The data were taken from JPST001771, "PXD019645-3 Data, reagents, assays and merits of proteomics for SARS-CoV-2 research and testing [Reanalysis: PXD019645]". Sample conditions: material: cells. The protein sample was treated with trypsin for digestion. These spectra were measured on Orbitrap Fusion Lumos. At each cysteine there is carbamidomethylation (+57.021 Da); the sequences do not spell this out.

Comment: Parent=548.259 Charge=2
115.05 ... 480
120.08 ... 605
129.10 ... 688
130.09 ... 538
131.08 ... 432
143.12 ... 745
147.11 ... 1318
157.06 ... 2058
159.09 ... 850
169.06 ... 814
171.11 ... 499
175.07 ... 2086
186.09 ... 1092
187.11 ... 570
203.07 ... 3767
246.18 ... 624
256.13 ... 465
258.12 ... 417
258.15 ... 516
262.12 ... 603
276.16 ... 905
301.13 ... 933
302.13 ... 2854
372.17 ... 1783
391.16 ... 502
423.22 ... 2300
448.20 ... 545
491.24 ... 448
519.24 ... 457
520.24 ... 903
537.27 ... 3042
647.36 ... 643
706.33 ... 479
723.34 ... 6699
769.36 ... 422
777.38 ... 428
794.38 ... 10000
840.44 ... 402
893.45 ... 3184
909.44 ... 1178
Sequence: SDVAWNFEK, confident, 99%
Modifications: none
Calculated mass: 1094.5033 Da
Explained intensity: 81%
Order not shown by the fragments: S1-D2
Matched peaks: 120.08: Imm-F, 129.10: y1-H2O, 130.09: y1-NH3, 143.12: int(VA-CO), 147.11: y1, 159.09: Imm-W, 171.11: int(VA), 175.07: a2, 203.07: b2, 262.12: int(NF), 276.16: y2, 301.13: int(WN), 302.13: b3, 372.17: int(AWN), 391.16: int(NFE), 423.22: y3, 448.20: int(WNF), 519.24: int(AWNF), 520.24: y4-NH3, 537.27: y4, 706.33: y5-NH3, 723.34: y5, 794.38: y6, 893.45: y7